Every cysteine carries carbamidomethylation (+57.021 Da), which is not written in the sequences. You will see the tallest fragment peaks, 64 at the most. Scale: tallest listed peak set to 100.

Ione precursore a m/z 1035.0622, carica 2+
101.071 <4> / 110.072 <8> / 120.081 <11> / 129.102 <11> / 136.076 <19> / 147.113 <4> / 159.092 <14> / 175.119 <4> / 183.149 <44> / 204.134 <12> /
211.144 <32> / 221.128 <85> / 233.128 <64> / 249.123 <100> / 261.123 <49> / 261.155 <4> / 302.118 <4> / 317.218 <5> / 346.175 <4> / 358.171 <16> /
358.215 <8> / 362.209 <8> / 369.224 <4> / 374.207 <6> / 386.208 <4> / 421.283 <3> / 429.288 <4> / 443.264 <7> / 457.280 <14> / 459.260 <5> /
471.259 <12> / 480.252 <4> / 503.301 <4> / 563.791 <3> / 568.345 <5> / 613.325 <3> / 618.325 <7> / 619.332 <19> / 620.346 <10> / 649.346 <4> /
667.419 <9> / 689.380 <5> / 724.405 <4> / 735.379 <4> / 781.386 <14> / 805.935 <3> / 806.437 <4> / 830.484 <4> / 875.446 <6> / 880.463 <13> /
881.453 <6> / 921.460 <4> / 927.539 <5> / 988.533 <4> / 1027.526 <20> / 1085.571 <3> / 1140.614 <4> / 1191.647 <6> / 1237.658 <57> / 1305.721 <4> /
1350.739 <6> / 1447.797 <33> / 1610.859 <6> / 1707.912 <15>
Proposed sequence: TFIPYPLPLFVYS(+27.99)WIGK, fairly confident, 90%
Modified residues: formylation on S13
Theoretical neutral mass: 2068.1074 Da
Precursor error: +1.2 ppm
Matched intensity: 85%
Backbone bonds with an ion: 15 of 16
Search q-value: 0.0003
Protein: NADH dehydrogenase [ubiquinone] 1 alpha subcomplex subunit 9, mitochondrial (Ndufa9, Q9DC69)
Residues: 287-303
Organism: Mus musculus
Observed mass: 2068.110 Da
Fragment annotation: y(1) = 147.113, y(2) = 204.134, y(3) = 317.218, y(4) = 503.301, y(5) = 618.325, y(6) = 781.386, y(7) = 880.463, y(8) = 1027.526, y(9) = 1140.614, y(10) = 1237.658, y(10)++ = 619.332, y(11) = 1350.739, y(12) = 1447.797, y(12)++ = 724.405, y(13) = 1610.859, y(13)++ = 805.935, y(14) = 1707.912, b(2) = 249.123, b(3) = 362.209, b(4) = 459.260, y(1)-H2O = 129.102, a(2) = 221.128, int(IP-CO) = 183.149, int(IP) = 211.144, int(PY-CO) = 233.128, int(PY) = 261.123, int(FIP) = 358.215, int(IPY) = 374.207, int(PLPL) = 421.283, int(PLFV) = 457.280, int(IPYP) = 471.259, int(PLPLF) = 568.345, int(PLFVY) = 620.346, int(PLPLFV) = 667.419, imm. F = 120.081, imm. Y = 136.076, imm. W = 159.092, y(13)++ M+1 = 806.437

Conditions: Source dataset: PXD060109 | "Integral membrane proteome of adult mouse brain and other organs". Organism of origin: Mus musculus. The sample: genotype: wild type; material: heart; extract: integral membrane fraction (carbonate-extracted); time: adult. Proteolytic enzyme: trypsin.